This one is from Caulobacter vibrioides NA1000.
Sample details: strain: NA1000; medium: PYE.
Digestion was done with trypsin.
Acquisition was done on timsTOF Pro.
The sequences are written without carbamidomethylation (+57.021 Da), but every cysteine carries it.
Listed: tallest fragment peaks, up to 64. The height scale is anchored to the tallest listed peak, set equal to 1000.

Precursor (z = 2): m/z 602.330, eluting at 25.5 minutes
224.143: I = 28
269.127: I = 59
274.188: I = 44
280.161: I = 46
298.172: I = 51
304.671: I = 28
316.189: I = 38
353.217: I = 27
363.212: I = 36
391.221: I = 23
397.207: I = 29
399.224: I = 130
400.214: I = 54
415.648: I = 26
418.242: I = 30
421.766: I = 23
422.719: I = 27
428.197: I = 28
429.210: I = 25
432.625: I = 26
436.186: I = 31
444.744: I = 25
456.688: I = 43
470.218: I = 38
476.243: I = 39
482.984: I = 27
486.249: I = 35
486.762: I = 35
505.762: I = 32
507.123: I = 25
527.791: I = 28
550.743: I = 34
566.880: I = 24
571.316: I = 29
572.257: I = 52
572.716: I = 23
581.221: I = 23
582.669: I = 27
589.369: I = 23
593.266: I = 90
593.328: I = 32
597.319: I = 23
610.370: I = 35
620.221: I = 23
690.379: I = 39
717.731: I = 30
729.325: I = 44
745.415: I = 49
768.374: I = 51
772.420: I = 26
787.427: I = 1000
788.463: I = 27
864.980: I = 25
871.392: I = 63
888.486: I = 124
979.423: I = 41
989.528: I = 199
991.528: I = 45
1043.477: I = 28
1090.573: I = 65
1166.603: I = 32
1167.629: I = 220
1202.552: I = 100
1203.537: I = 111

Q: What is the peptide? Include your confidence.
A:
1. ITTTPTISDVR [99%]

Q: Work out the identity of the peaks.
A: 274.188 y2; 476.243 y4; 690.379 y6; 787.427 y7; 888.486 y8; 444.744 y8²⁺; 989.528 y9; 1090.573 y10; 316.189 b3; 571.316 y5-H2O; 486.762 y9-NH3²⁺; 298.172 b3-H2O; 399.224 b4-H2O; 597.319 b6-H2O; 593.328 precursor-H2O²⁺

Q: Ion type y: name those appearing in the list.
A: y2, y4, y6, y7, y8, y9 and y10.

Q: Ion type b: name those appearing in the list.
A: b3.